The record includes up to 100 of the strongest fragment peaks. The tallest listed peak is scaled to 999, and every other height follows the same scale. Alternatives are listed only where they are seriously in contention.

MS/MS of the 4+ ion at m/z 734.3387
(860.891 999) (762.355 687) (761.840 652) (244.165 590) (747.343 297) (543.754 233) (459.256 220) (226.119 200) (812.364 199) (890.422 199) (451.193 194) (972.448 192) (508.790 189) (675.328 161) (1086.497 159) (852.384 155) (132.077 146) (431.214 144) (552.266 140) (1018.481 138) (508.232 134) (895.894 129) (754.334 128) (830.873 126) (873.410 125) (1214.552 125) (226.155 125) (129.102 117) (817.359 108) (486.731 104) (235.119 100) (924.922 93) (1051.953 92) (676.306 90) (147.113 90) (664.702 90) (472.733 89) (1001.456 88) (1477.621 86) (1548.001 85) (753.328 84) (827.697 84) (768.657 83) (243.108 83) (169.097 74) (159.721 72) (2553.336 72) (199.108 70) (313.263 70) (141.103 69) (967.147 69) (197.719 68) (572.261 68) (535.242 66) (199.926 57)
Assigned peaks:
147.113	y1
244.165	y2
459.256	y4
675.328	y6
890.422	y8
1018.481	y9
761.840	y13++
812.364	y14++
860.891	y15++
924.922	y16++
169.097	b2
747.343	b7
972.448	b9
486.731	b9++
1086.497	b10
543.754	b10++
1214.552	b11
830.873	b15++
129.102	y1-H2O
226.155	y2-H2O
1001.456	y9-NH3
753.328	y13-NH3++
852.384	y15-NH3++
535.242	b10-NH3++
141.103	a2
199.108	int(PT)
226.119	int(PQ)
235.119	int(PH)
243.108	int(QN)
451.193	int(PHTD)
676.306	int(PQPHTD)
Peptide: APQPHTDPQNQPTPEQQQQSSESQPK + a sodium ion in place of a proton (+21.982 Da) (site open) (0.90)
Source protein: La-related protein 1-like (LOC113508673, A0A7E5X2W4); Measured neutral mass: 2933.326 Da

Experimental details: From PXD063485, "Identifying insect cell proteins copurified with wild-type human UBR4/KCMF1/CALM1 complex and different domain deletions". Sample organism: Trichoplusia ni. Experimental condition: strain: High Five cells; material: purified recombinant human UBR4/KCMF1/CALM1 complex with copurified insect proteins; extract: HisTrap affinity and size-exclusion purification. Digested with trypsin. Fragmentation by HCD; spectra measured on Orbitrap Exploris 480.